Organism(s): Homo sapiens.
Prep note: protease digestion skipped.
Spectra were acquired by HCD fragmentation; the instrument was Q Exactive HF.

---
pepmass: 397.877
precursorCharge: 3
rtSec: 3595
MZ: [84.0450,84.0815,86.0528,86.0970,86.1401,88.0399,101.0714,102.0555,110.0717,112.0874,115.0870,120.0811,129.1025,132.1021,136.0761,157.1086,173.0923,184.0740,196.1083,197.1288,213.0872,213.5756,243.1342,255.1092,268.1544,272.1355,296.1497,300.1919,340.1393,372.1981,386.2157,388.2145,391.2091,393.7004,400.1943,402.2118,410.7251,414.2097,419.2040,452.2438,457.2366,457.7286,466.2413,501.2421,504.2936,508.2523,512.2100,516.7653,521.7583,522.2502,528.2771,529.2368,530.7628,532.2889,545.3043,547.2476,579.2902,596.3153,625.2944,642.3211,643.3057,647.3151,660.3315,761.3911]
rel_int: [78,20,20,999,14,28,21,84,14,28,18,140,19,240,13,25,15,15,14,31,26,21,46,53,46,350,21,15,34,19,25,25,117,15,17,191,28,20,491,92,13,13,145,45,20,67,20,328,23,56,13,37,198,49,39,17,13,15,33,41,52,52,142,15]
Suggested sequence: RDFLDRQEL [near certain, 99%]
PTMs: none | Formula: C51H82N16O17 | Theoretical neutral mass: 1190.6044 Da | Share of listed intensity explained: 77% | Backbone bonds with an ion: 7 of 8 | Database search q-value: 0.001 | Protein match: Zinc finger protein 275 (ZNF275, Q9NSD4) | Residues: 244-252 | Protein's organism: Homo sapiens
Matched peaks:
mz,ion
84.0450,E-H2O immonium
86.0970,L/I immonium
88.0399,D immonium
101.0714,Q immonium
102.0555,E immonium
112.0874,R-NH3 immonium
120.0811,F immonium
132.1021,y1
243.1342,y2-H2O
255.1092,b2-NH3
272.1355,b2
391.2091,a3
393.7004,b6-NH3^2
400.1943,DRQ internal
402.2118,b6^2
414.2097,RQE internal
419.2040,b3
457.2366,b7-H2O^2
457.7286,b7-NH3^2
466.2413,b7^2
504.2936,a4
521.7583,b8-H2O^2
522.2502,b8-NH3^2
528.2771,y4-NH3
529.2368,DRQE internal
530.7628,b8^2
532.2889,b4
545.3043,y4
642.3211,y5-H2O
643.3057,y5-NH3
647.3151,b5
660.3315,y5